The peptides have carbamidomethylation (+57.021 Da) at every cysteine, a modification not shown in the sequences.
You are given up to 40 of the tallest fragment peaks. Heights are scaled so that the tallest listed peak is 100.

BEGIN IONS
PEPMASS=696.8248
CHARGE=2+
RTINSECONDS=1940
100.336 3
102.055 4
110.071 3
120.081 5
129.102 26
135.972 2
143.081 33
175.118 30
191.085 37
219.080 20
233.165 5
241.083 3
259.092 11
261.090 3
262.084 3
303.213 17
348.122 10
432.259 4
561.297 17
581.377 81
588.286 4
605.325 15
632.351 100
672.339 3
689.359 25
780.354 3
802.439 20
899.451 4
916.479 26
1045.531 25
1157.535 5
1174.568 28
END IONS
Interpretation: SMEENLQEEKR (99%)
Chemical formula: C55H93N17O23S; Theoretical neutral mass: 1391.6351 Da; Explained intensity: 50%; Bonds covered: 9 of 10; Taxon: Mytilus edulis; Neutral mass: 1391.635 Da; Stretches of unproven order: S1-M2
Matched peaks: y1 at 175.118; y2 at 303.213; y3 at 432.259; y4 at 561.297; y5 at 689.359; y6 at 802.439; y7 at 916.479; y8 at 1045.531; y9 at 1174.568; b2 at 219.080; b3 at 348.122; y7-NH3 at 899.451; y9-NH3 at 1157.535; a2 at 191.085; internal EE-H2O at 241.083; internal EE at 259.092; internal ME at 261.090; immonium E at 102.055

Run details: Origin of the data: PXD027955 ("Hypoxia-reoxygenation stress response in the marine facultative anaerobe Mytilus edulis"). The sample was prepared from Mytilus edulis. Experimental condition: material: digestive gland mitochondria; extract: phosphoprotein enrichment; treatment: hypoxia-reoxygenation (10 min anoxia, 15 min reoxygenation). Proteolytic enzyme: trypsin. Source instrument: Q Exactive.